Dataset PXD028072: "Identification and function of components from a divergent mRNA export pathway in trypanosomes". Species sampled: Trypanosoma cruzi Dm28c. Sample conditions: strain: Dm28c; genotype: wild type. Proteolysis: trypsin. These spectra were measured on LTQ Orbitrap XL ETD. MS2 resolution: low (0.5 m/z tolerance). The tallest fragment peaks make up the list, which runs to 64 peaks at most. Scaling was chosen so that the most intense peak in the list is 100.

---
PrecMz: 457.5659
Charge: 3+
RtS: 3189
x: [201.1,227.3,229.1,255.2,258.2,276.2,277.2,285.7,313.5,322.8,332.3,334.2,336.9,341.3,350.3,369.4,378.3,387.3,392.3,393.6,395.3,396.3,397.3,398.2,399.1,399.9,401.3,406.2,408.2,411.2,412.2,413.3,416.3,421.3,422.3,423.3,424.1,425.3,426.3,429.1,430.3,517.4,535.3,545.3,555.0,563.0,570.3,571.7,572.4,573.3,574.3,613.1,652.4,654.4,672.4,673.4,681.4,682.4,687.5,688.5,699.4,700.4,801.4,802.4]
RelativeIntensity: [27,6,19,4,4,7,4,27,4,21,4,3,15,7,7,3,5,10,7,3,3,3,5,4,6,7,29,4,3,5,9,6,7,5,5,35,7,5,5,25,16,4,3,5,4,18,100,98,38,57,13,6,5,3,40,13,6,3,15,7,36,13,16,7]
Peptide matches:
1) DIKTDVEFFEK: 99%
Modifications: none; Theoretical neutral mass: 1369.6765 Da
Assignments:
570.3,y4
571.7,y9^2
573.3,b5
672.4,b6
699.4,y5
423.3,y3
401.3,b7^2
285.7,y4^2
201.1,a2
229.1,b2
563.0,y9-H2O^2
801.4,b7
336.9,b6^2
574.3,b5 13C
700.4,y5 13C
673.4,b6 13C
350.3,y5^2
399.9,y6^2
802.4,b7 13C
276.2,y2
424.1,y3 13C
258.2,y2-H2O
406.2,y3-NH3
654.4,b6-H2O